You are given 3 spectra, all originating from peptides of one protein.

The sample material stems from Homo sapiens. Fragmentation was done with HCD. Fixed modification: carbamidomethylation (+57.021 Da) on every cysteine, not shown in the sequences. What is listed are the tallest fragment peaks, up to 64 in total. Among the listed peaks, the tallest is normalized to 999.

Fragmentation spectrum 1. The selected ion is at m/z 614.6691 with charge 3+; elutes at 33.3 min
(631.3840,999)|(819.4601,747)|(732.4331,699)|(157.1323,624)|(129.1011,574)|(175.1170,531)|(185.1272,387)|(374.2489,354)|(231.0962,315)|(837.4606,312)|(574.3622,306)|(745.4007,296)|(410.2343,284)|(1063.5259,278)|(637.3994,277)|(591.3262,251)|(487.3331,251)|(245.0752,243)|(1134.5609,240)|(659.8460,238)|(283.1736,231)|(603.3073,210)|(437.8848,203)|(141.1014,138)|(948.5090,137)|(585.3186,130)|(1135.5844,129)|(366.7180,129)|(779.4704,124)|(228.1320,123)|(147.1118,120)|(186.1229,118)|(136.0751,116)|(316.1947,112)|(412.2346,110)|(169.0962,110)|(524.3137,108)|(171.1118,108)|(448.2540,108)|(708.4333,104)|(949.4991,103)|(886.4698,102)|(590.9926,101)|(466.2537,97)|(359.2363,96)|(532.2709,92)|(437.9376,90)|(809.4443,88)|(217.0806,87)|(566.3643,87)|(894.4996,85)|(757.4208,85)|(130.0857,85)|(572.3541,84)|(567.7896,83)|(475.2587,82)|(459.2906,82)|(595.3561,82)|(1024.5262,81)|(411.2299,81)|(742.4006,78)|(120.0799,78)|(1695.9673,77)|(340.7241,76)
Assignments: {"y(1) +R": 175.1170, "y(3) +AK": 374.2489, "y(4) +I": 487.3331, "y(5) +S": 574.3622, "y(6) +G": 631.3840, "y(6)²⁺": 316.1947, "y(7) +T": 732.4331, "y(7)²⁺": 366.7180, "y(8) +S": 819.4601, "y(8)²⁺": 410.2343, "y(9) +E": 948.5090, "y(10) +D": 1063.5259, "y(10)²⁺": 532.2709, "y(11) +A": 1134.5609, "y(11)²⁺": 567.7896, "y(12)²⁺ +A": 603.3073, "y(13)²⁺ +L": 659.8460, "y(17)²⁺": 837.4606, "y(18)³⁺ +P": 590.9926, "b(2) +AP": 169.0962, "b(5) +GKG": 411.2299, "b(6) +I": 524.3137, "b(7) +L": 637.3994, "b(8) +A": 708.4333, "b(9) +A": 779.4704, "b(10) +D": 894.4996, "a(2)": 141.1014, "internal-LA-CO": 157.1323, "internal-GI": 171.1118, "internal-LA": 185.1272, "internal-GK": 186.1229, "internal-ES": 217.0806, "internal-DE": 245.0752, "internal-PGK": 283.1736, "internal-PGKGIL": 566.3643}
Proposed sequence: APGKGILAADESTGSIAKR
How sure: 99%

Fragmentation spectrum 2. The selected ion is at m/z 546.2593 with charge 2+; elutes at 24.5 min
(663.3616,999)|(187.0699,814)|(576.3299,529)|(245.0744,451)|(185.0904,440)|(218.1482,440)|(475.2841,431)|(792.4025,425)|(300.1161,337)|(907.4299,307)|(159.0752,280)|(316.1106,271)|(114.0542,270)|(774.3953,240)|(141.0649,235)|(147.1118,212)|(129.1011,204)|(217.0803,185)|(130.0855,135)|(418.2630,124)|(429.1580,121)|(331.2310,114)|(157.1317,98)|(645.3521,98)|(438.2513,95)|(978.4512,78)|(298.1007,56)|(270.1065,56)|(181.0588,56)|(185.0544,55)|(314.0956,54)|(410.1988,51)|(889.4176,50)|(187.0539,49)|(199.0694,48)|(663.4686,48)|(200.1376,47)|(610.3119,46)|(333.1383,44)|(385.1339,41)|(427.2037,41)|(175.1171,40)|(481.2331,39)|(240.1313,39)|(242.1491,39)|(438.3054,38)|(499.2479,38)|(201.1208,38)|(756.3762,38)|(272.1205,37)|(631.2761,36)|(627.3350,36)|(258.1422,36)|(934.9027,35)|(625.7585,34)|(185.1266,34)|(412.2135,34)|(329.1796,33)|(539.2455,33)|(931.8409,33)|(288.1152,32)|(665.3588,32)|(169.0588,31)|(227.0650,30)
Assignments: {"y(1) +K": 147.1118, "y(2) +A": 218.1482, "y(3) +I": 331.2310, "y(4) +S": 418.2630, "y(5) +G": 475.2841, "y(6) +T": 576.3299, "y(7) +S": 663.3616, "y(8) +E": 792.4025, "y(9) +D": 907.4299, "b(1) +(ac)-A": 114.0542, "b(2) +A": 185.0904, "b(3) +D": 300.1161, "b(4) +E": 429.1580, "y(1)-H2O": 129.1011, "y(1)-NH3": 130.0855, "y(2)-H2O": 200.1376, "y(2)-NH3": 201.1208, "y(7)-H2O": 645.3521, "y(8)-H2O": 774.3953, "y(9)-H2O": 889.4176, "a(3)": 272.1205, "internal-TG-H2O": 141.0649, "internal-IA-CO": 157.1317, "internal-TG": 159.0752, "internal-IA": 185.1266, "internal-AD": 187.0699, "internal-ES-H2O": 199.0694, "internal-ES": 217.0803, "internal-DE-H2O": 227.0650, "internal-GSI-H2O": 240.1313, "internal-DE": 245.0744, "internal-GSI": 258.1422, "internal-ADE-H2O": 298.1007, "internal-ADE": 316.1106, "internal-GSIA": 329.1796, "internal-STGS": 333.1383}
Proposed sequence: (ac)-AADESTGSIAK
How sure: 99%

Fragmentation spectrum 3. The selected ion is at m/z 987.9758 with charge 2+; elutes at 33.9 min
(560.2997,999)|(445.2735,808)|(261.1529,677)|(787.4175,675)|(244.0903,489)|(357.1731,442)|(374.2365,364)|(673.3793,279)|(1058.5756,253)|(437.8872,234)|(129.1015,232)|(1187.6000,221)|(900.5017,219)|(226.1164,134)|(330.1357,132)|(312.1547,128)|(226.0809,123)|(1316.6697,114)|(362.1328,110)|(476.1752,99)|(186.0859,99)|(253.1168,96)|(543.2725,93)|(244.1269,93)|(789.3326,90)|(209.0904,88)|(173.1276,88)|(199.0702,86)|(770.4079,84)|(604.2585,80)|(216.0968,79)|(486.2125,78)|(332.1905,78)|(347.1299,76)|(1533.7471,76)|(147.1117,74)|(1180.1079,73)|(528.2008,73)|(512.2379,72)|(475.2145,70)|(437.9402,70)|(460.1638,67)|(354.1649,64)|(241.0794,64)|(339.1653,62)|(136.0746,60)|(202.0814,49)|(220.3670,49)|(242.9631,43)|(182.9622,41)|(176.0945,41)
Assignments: {"y(1) +K": 147.1117, "y(2) +N": 261.1529, "y(3) +I": 374.2365, "y(4) +A": 445.2735, "y(5) +N(deam)": 560.2997, "y(6) +L": 673.3793, "y(7) +N": 787.4175, "y(8) +I": 900.5017, "y(10) +AS": 1058.5756, "y(12) +EE": 1316.6697, "y(1)-H2O": 129.1015, "y(2)-NH3": 244.1269, "y(5)-NH3": 543.2725, "b(6)-H2O": 512.2379, "a(2)": 173.1276, "internal-GQ": 186.0859, "internal-SGG": 202.0814, "internal-QS": 216.0968, "internal-SGGQ": 330.1357}
Proposed sequence: LSGGQSEEEASINLN(deam)AINK
How sure: 99%

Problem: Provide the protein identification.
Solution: Fructose-bisphosphate aldolase A (ALDOA, P04075).

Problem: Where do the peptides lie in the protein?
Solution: APGKGILAADESTGSIAKR (25-43), AADESTGSIAK (32-42), LSGGQSEEEASINLNAINK (271-289).

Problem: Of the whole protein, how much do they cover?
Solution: 38 of its 364 residues (10%).